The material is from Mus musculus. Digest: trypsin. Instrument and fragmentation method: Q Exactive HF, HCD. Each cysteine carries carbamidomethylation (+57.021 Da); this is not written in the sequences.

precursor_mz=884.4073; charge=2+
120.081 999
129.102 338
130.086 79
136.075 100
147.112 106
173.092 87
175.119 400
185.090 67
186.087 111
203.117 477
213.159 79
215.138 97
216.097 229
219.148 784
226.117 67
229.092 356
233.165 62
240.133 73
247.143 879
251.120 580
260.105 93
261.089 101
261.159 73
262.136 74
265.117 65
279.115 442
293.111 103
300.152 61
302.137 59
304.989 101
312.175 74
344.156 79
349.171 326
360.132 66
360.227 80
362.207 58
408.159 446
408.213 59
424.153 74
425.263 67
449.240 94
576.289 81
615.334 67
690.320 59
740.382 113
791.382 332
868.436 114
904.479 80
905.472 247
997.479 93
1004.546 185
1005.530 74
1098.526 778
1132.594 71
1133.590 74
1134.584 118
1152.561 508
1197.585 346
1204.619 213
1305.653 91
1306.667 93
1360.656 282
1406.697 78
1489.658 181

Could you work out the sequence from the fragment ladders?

Precursor neutral mass is 1766.800 Da (m/z 884.4073, charge state 2+).

y ions read from the C-terminal end; the starting point is water plus a proton (19.018):
y1 175.119: +156.101 = R
y2 312.175: +137.056 = H
y3 425.263: +113.088 = L/I
y5 740.382: +315.119 = perhaps E + W (order unknown)
y6 868.436: +128.054 = Q
y7 997.479: +129.043 = E
y8 1098.526: +101.047 = T
y9 1197.585: +99.059 = V
y10 1360.656: +163.071 = Y
The last y ion falls 407.15 short of MH+, which corresponds to an unread stretch

b ladder, starting at 1.007 for a proton, read from the N-terminus:
b2 279.115: +278.108 = perhaps D + Y, or F + M (order unknown)
b3 408.159: +129.044 = E

Result: [278.108]EYVTEQ[315.119]LHR, incomplete where a mass is shown. L is written for L/I.

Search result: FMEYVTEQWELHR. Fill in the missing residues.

Gap 278.108 -> FM (278.109)
Gap 315.119 -> WE (315.122)
The whole peptide comes to 1766.809 Da, against 1766.800 measured.

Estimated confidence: very high
Assigned peaks: y1 at 175.12, y2 at 312.18, y3 at 425.26, y5 at 740.38, y6 at 868.44, y7 at 997.48, y8 at 1098.53, y9 at 1197.59, y10 at 1360.66, b2 at 279.12, b3 at 408.16, a2 at 251.12, int MEY at 424.15, immonium F at 120.08, immonium Y at 136.08